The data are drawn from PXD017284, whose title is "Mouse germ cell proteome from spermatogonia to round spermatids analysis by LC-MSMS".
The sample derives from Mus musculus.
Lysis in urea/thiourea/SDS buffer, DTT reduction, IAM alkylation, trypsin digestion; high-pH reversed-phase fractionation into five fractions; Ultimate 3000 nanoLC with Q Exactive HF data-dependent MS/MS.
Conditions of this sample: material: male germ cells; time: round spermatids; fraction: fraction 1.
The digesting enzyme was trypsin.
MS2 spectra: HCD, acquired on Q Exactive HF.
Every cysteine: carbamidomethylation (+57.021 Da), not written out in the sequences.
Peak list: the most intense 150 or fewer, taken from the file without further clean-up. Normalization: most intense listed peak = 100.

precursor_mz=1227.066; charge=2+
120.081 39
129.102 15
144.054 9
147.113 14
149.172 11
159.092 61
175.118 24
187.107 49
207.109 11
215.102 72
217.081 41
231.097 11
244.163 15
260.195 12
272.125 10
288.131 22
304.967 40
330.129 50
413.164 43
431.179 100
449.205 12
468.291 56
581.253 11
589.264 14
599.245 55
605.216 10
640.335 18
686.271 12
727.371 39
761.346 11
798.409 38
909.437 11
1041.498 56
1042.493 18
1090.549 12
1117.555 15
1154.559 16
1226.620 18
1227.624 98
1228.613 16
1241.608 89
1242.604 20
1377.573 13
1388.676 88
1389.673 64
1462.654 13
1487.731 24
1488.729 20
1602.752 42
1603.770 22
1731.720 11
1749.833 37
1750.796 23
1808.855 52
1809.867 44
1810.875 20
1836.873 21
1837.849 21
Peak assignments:
ion	m/z
y1 +K	147.113
y2 +L	260.195
y4 +HA	468.291
y6 +GD	640.335
y7 +S	727.371
y8 +A	798.409
y10 +NE	1041.498
y11 +L	1154.559
y12 +S	1241.608
y13 +F	1388.676
y14 +V	1487.731
y15 +D	1602.752
y16 +F	1749.833
y17 +S	1836.873
b2 +DV	215.102
b3 +D	330.129
b4 +T	431.179
y1-H2O	129.102
y9-H2O	909.437
b4-H2O	413.164
b5-H2O	599.245
b6-H2O	686.271
a2	187.107
int DT	217.081
int TW	288.131
int SFDV	449.205
F immonium	120.081
W immonium	159.092
y10 isotope	1042.493
y12 isotope	1242.604
y13 isotope	1389.673
y14 isotope	1488.729
Sequence: DVDTWSFDVFSLNEASGDHALK
Estimated probability: 0.99
Chemical formula: C109H157N27O38
Monoisotopic mass: 2452.1183 Da
Explained intensity: 69%
Backbone bonds with an ion: 17 of 21
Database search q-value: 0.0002
Protein match: Dual specificity calcium/calmodulin-dependent 3',5'-cyclic nucleotide phosphodiesterase 1C (Pde1c, Q64338)
Location: 165-186